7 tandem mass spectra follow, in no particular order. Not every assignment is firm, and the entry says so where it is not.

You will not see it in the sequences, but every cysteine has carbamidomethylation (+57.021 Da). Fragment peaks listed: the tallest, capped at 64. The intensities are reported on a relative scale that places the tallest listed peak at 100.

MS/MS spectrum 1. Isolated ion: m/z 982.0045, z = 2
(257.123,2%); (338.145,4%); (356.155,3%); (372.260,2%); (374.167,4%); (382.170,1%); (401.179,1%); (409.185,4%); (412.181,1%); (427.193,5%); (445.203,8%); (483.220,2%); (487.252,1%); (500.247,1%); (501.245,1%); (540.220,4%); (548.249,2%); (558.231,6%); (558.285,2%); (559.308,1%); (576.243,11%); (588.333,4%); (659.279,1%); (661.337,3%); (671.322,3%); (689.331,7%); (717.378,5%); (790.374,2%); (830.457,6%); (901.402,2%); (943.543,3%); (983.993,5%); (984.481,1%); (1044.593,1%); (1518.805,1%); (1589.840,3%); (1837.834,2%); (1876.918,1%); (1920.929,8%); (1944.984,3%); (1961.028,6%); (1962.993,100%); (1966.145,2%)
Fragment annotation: y3 372.260 | y5 588.333 | y6 717.378 | y7 830.457 | y8 943.543 | y9 1044.593 | y13 1518.805 | y14 1589.840 | b5 374.167 | b6 445.203 | b7 576.243 | b8 689.331 | b9 790.374 | b5-H2O 356.155 | b6-H2O 427.193 | b7-H2O 558.231 | b8-H2O 671.322 | b10-H2O 901.402 | a7 548.249 | p 1962.993
Proposed peptide: GGSTAAMITETIIETDKPK - 0.99

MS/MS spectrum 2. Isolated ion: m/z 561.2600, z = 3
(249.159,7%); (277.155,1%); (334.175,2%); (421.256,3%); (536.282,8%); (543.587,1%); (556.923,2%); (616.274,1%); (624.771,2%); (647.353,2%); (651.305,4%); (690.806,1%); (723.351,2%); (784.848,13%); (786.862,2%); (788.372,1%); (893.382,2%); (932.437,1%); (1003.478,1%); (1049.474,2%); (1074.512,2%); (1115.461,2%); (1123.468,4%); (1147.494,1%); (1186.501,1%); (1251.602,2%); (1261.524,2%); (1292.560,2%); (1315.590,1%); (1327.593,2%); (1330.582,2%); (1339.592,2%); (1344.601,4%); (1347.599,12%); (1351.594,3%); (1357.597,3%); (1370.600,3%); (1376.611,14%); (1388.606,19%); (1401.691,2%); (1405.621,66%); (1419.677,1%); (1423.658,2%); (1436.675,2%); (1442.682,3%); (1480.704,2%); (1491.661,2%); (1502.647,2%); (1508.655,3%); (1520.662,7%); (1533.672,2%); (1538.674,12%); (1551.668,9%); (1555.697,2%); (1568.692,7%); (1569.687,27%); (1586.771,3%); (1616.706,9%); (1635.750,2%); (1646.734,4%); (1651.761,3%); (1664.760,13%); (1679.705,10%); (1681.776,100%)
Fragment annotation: no assignments
Proposed peptide: none found

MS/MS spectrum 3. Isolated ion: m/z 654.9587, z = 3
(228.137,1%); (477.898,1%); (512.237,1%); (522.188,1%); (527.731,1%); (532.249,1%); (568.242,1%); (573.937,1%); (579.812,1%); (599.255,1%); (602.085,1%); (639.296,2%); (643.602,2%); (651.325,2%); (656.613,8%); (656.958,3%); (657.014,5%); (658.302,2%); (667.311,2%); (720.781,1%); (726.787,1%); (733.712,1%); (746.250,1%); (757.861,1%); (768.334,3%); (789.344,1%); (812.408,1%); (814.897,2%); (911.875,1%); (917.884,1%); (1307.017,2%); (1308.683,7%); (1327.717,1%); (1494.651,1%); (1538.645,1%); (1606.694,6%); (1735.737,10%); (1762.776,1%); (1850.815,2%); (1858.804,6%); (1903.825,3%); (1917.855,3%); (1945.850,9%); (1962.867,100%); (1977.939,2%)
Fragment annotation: y14^2 768.334 | y15 1606.694 | y16 1735.737 | b2 228.137 | p 1962.867
Proposed peptide: NLEAVETLGSTSTICSDK and a calcium ion in place of two protons (+37.947 Da), position not fixed by the fragments - 0.30

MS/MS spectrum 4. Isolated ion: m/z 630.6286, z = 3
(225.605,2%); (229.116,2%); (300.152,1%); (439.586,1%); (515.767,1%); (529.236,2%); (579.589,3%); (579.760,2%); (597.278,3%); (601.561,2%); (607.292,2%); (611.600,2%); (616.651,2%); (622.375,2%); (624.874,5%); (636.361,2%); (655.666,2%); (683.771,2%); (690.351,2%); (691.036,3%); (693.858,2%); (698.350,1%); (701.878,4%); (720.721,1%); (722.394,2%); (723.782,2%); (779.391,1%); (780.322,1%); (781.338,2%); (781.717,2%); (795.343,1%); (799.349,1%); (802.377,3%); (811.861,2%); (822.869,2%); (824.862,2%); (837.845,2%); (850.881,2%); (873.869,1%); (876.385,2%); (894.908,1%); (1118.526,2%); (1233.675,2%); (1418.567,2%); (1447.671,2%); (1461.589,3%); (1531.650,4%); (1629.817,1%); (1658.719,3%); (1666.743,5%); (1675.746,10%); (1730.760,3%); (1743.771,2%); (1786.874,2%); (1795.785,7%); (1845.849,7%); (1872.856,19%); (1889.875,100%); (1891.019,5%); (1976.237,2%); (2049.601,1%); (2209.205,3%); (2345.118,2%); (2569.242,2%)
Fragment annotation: y12^2 781.338 | y13 1675.746 | y14^2 894.908 | b11^2 723.782 | b12^2 780.322 | b14 1743.771 | y13-NH3 1658.719 | p 1889.875
Proposed peptide: TLNDMRQEYEQLIAK and a calcium ion in place of two protons (+37.947 Da), position not fixed by the fragments - 0.40

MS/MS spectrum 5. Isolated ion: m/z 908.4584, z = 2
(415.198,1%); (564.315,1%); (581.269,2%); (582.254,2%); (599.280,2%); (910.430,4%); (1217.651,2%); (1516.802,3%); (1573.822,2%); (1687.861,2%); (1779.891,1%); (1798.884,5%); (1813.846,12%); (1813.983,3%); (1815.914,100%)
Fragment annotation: y4 564.315 | y10 1217.651 | y13 1516.802 | y14 1573.822 | y15 1687.861 | b7 599.280 | b7-H2O 581.269 | b7-NH3 582.254 | p 1815.914
Proposed peptide: GANGPTTPEADKIFLER - 0.90

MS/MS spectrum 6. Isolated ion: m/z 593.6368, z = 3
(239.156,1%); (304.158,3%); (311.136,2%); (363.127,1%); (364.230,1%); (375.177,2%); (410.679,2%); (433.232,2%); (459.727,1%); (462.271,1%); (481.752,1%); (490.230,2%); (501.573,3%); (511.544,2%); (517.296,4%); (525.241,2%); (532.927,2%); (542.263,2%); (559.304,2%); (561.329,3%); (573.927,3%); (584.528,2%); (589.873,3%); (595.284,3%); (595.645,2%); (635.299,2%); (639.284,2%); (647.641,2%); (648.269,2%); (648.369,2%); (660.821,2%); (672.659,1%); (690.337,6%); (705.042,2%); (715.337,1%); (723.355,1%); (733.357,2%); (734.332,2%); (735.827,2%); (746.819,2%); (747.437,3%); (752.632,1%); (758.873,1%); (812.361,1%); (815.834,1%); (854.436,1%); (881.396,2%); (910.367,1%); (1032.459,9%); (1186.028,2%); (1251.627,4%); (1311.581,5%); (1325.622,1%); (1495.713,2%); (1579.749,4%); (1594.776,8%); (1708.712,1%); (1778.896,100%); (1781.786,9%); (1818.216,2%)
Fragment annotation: y4 462.271 | y5 561.329 | y6 648.369 | y7 747.437 | y12 1311.581 | y14 1495.713 | y15 1594.776 | y16^2 854.436 | b6 635.299 | b10 1032.459 | p 1778.896
Proposed peptide: AIVAIENPADVSVISSR plus a calcium ion in place of two protons (+37.947 Da), site not determined - 0.90

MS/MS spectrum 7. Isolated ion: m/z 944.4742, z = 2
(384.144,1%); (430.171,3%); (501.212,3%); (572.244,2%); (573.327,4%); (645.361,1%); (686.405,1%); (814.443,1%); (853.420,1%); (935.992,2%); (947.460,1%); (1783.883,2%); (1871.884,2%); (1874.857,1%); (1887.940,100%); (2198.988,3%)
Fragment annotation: y5 573.327 | y6 686.405 | b3 430.171 | b4 501.212 | b5 572.244 | p 1887.940
Proposed peptide: NEWAAQTTDGKLPEVTK - 0.90

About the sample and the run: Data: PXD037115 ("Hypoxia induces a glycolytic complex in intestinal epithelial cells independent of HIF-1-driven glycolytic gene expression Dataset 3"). Sample: Homo sapiens. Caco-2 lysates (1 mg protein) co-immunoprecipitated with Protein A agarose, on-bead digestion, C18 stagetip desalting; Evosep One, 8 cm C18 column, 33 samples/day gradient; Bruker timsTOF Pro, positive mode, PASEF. Digestion: trypsin. The software merged each recognised isotope cluster into one peak at charge 1.